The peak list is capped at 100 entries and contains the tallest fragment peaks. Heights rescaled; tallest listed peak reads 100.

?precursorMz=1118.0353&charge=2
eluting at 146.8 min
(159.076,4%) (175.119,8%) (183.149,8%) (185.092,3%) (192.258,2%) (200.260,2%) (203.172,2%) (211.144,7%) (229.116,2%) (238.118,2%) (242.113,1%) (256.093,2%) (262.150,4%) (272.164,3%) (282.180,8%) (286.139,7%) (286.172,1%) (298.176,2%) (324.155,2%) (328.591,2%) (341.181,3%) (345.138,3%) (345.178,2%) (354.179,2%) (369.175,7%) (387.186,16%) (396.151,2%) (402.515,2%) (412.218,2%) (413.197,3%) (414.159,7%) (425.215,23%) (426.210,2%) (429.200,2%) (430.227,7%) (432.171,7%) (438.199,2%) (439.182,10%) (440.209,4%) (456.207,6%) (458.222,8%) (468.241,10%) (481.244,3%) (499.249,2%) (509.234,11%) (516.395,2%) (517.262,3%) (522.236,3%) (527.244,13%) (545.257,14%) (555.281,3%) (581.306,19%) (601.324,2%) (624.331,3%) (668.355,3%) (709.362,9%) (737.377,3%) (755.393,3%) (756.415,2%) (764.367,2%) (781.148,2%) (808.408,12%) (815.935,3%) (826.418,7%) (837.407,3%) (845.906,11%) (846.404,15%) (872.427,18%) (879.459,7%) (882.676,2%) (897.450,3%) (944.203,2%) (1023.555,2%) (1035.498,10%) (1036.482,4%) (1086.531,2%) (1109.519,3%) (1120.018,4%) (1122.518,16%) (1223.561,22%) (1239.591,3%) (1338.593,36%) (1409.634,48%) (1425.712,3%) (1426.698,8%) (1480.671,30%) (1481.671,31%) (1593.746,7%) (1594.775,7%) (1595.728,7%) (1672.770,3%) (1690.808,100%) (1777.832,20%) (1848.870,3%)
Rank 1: TGLDASPLAADTSYYQGVYSR (0.99)
PTMs: none; Formula: C98H147N25O35; Calculated monoisotopic mass: 2234.0491 Da; Precursor mass error: +3.1 ppm; Matched intensity: 78%; Cleavages seen: 18 of 20; Species: Homo sapiens; Neutral mass: 2234.056 Da
Labelled peaks:
159.076 b2
175.119 y1
183.149 int(PL-CO)
185.092 int(SP)
211.144 int(PL)
229.116 int(LD)
262.150 y2
272.164 b3
282.180 int(PLA)
286.139 int(GLD)
298.176 int(SPL)
369.175 b4-H2O
387.186 b4
425.215 y3
430.227 a5
440.209 b5-H2O
458.222 b5
468.241 int(PLAAD)
517.262 a6
527.244 b6-H2O
545.257 b6
581.306 y5
709.362 y6
737.377 b8-H2O
755.393 b8
808.408 b9-H2O
826.418 b9
845.906 y15^2+
846.404 y15^2+ isotope
872.427 y7
879.459 b10-H2O
1035.498 y8
1109.519 precursor-NH3^2+
1122.518 y9
1223.561 y10
1338.593 y11
1409.634 y12
1480.671 y13
1481.671 y13 isotope
1593.746 y14
1690.808 y15
1777.832 y16
1848.870 y17

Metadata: The sample was prepared from Homo sapiens. The sample: strain: LoVo. The digest was prepared with trypsin. Fragmentation used: HCD.